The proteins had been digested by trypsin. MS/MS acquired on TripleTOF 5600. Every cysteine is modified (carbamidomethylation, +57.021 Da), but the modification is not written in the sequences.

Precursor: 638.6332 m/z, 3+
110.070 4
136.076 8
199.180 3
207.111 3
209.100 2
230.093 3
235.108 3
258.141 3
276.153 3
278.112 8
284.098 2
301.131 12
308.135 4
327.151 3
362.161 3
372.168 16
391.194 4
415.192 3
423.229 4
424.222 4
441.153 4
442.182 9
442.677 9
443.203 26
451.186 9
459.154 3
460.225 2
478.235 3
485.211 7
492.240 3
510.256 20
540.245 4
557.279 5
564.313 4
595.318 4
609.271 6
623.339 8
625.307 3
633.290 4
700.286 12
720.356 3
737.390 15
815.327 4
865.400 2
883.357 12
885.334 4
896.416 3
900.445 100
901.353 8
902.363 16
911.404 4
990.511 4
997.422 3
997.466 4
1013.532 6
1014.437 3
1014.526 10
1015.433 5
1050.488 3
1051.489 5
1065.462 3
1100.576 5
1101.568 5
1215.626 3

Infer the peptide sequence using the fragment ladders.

The precursor ion at m/z 638.6332 carries charge 3+, so its neutral mass is 1912.878 Da.

The y ladder begins at 19.018 (water plus a proton) and is read from the C-terminus:
y2 276.153: +257.135 = possibly A + W, or E + K, or R + T (order not shown)
y3 423.229: +147.076 = F
y4 510.256: +87.027 = S
y5 623.339: +113.083 = L/I
y6 737.390: +114.051 = N
y7 900.445: +163.055 = Y
y8 1013.532: +113.087 = L/I
y9 1100.576: +87.044 = S
MH+ - last y ion: 813.31 = an unassigned stretch

The b ladder begins at 1.007 (a proton) and is read from the N-terminus:
b2 301.131: +300.124 = possibly H + Y, or N + W (order not shown)
b3 372.168: +71.037 = A
b4 443.203: +71.035 = A
b6 700.286: +257.083 = possibly C(+57.02) + P, or E + Q (order not shown)
b8 901.353: +201.067 = possibly N + S (order not shown)
b9 1014.437: +113.084 = L/I

Across the two ladders, b 700.286 to the complement of y 1100.576: 114.03 = N

Putting the steps together: {300.124}AA{257.083}NSLYNLSF{257.135}. This is not a full sequence. Read L as L or I.

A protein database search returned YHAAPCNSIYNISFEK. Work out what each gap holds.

- YH: calculated 300.122, observed 300.124
- PC(+57.02): calculated 257.083, observed 257.083
- EK: calculated 257.138, observed 257.135
Whole peptide: calculated 1912.878 Da, measured 1912.878.

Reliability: very strong
What each peak is: 110.070 -> imm. H | 136.076 -> imm. Y | 207.111 -> internal-SF-CO | 235.108 -> internal-SF | 258.141 -> y(2)-H2O | 276.153 -> y(2) | 278.112 -> internal-YN | 301.131 -> b(2) | 372.168 -> b(3) | 423.229 -> y(3) | 442.182 -> b(8)-H2O++ | 442.677 -> b(8)-NH3++ | 443.203 -> b(4) | 451.186 -> b(8)++ | 492.240 -> y(4)-H2O | 510.256 -> y(4) | 623.339 -> y(5) | 700.286 -> b(6) | 720.356 -> y(6)-NH3 | 737.390 -> y(6) | 883.357 -> b(8)-H2O | 900.445 -> y(7) | 901.353 -> b(8) | 997.422 -> b(9)-NH3 | 1013.532 -> y(8) | 1014.437 -> b(9) | 1100.576 -> y(9)